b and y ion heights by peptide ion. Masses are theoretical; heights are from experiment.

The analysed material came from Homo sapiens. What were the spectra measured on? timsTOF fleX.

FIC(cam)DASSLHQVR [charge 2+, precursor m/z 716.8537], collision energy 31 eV
mz 402.246 abund 27 <y3>
mz 536.217 abund 58 <b4>
mz 539.305 abund 41 <y4>
mz 607.254 abund 30 <b5>
mz 652.389 abund 100 <y5>
mz 694.286 abund 54 <b6>
mz 739.421 abund 49 <y6>
mz 781.319 abund 57 <b7>
mz 826.453 abund 66 <y7>
mz 894.403 abund 57 <b8>
mz 897.490 abund 86 <y8>
mz 1012.517 abund 85 <y9>
mz 1031.462 abund 53 <b9>
mz 1172.548 abund 38 <y10>

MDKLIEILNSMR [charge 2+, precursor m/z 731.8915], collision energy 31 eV
mz 375.170 abund 12 <b3>
mz 488.254 abund 70 <b4>
mz 507.234 abund 81 <y4>
mz 620.318 abund 78 <y5>
mz 730.380 abund 92 <b6>
mz 733.403 abund 100 <y6>
mz 843.464 abund 62 <b7>
mz 862.445 abund 30 <y7>
mz 975.529 abund 68 <y8>
mz 1088.613 abund 36 <y9>

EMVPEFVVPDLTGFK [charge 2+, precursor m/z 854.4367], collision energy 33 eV
mz 261.090 abund 68 <b2>
mz 294.181 abund 32 <y2>
mz 360.159 abund 44 <b3>
mz 452.250 abund 39 <y4>
mz 733.323 abund 67 <b6>
mz 777.414 abund 100 <y7>
mz 832.391 abund 39 <b7>
mz 876.483 abund 43 <y8>
mz 931.459 abund 31 <b8>
mz 975.551 abund 39 <y9>
mz 1348.715 abund 15 <y12>
mz 1447.783 abund 7 <y13>

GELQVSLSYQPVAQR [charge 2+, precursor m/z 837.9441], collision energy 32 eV
mz 570.336 abund 100 <y5>
mz 614.314 abund 70 <b6>
mz 698.394 abund 49 <y6>
mz 814.430 abund 45 <b8>
mz 948.490 abund 97 <y8>
mz 1148.606 abund 37 <y10>

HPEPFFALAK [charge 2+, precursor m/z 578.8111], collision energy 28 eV
mz 235.119 abund 44 <b2>
mz 331.234 abund 45 <y3>
mz 364.162 abund 27 <b3>
mz 402.271 abund 43 <y4>
mz 549.340 abund 58 <y5>
mz 608.283 abund 47 <b5>
mz 755.351 abund 42 <b6>
mz 793.461 abund 26 <y7>
mz 826.388 abund 100 <b7>
mz 922.503 abund 42 <y8>
mz 939.472 abund 51 <b8>
mz 1010.509 abund 42 <b9>
mz 1019.556 abund 21 <y9>

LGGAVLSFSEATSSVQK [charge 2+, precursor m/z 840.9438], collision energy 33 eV
mz 275.171 abund 57 <y2>
mz 299.171 abund 98 <b4>
mz 398.240 abund 96 <b5>
mz 461.272 abund 60 <y4>
mz 511.324 abund 81 <b6>
mz 548.304 abund 57 <y5>
mz 598.356 abund 53 <b7>
mz 649.352 abund 57 <y6>
mz 720.389 abund 52 <y7>
mz 745.424 abund 100 <b8>
mz 832.456 abund 27 <b9>
mz 849.431 abund 71 <y8>
mz 936.463 abund 86 <y9>
mz 961.499 abund 52 <b10>
mz 1032.536 abund 84 <b11>
mz 1083.532 abund 80 <y10>
mz 1133.584 abund 65 <b12>
mz 1170.564 abund 61 <y11>
mz 1283.648 abund 28 <y12>
mz 1406.716 abund 34 <b15>

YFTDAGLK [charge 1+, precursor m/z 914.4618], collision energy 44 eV
mz 317.218 abund 24 <y3>
mz 388.255 abund 63 <y4>
mz 503.282 abund 100 <y5>
mz 604.330 abund 59 <y6>
mz 655.272 abund 8 <b6>
mz 768.356 abund 54 <b7>

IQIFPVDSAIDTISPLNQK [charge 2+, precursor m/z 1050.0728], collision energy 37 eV
mz 242.150 abund 75 <b2>
mz 355.234 abund 12 <b3>
mz 389.214 abund 70 <y3>
mz 502.298 abund 44 <y4>
mz 502.302 abund 32 <b4>
mz 599.351 abund 75 <y5>
mz 599.355 abund 65 <b5>
mz 686.383 abund 100 <y6>
mz 813.451 abund 68 <b7>
mz 900.483 abund 68 <b8>
mz 971.520 abund 66 <b9>
mz 1084.604 abund 32 <b10>
mz 1199.631 abund 36 <b11>
mz 1199.663 abund 41 <y11>
mz 1500.790 abund 47 <y14>
mz 1597.843 abund 37 <y15>

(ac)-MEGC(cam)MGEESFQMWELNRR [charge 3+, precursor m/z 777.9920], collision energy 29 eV
mz 303.101 abund 53 <b2>
mz 360.122 abund 45 <b3>
mz 502.758 abund 43 <y7++>
mz 520.153 abund 98 <b4>
mz 566.788 abund 61 <y8++>
mz 640.322 abund 28 <y9++>
mz 651.194 abund 35 <b5>
mz 683.838 abund 25 <y10++>
mz 708.215 abund 29 <b6>
mz 748.359 abund 32 <y11++>
mz 812.880 abund 44 <y12++>
mz 841.391 abund 100 <y13++>
mz 906.911 abund 43 <y14++>
mz 986.927 abund 62 <y15++>
mz 1015.438 abund 46 <y16++>
mz 1079.959 abund 40 <y17++>

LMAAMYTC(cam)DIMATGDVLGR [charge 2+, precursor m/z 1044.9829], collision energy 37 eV
mz 345.224 abund 79 <y3>
mz 681.310 abund 59 <b6>
mz 717.389 abund 71 <y7>
mz 788.426 abund 53 <y8>
mz 919.467 abund 89 <y9>
mz 942.388 abund 100 <b8>
mz 1032.551 abund 52 <y10>
mz 1170.499 abund 45 <b10>

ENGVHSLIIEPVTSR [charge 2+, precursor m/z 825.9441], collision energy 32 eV
mz 400.183 abund 10 <b4>
mz 537.242 abund 67 <b5>
mz 559.320 abund 28 <y5>
mz 624.274 abund 48 <b6>
mz 688.362 abund 64 <y6>
mz 737.358 abund 100 <b7>
mz 801.446 abund 28 <y7>
mz 850.442 abund 75 <b8>
mz 914.531 abund 76 <y8>
mz 963.526 abund 82 <b9>
mz 1027.615 abund 63 <y9>
mz 1092.568 abund 77 <b10>
mz 1114.647 abund 94 <y10>

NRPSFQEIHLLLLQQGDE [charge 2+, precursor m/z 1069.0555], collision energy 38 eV
mz 448.167 abund 74 <y4>
mz 576.226 abund 80 <y5>
mz 689.310 abund 55 <y6>
mz 1109.549 abund 100 <b9>
mz 1278.705 abund 35 <y11>

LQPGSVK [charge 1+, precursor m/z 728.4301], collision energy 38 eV
mz 333.213 abund 54 <y3>
mz 390.235 abund 17 <y4>
mz 487.287 abund 100 <y5>
mz 582.325 abund 25 <b6>
mz 615.346 abund 29 <y6>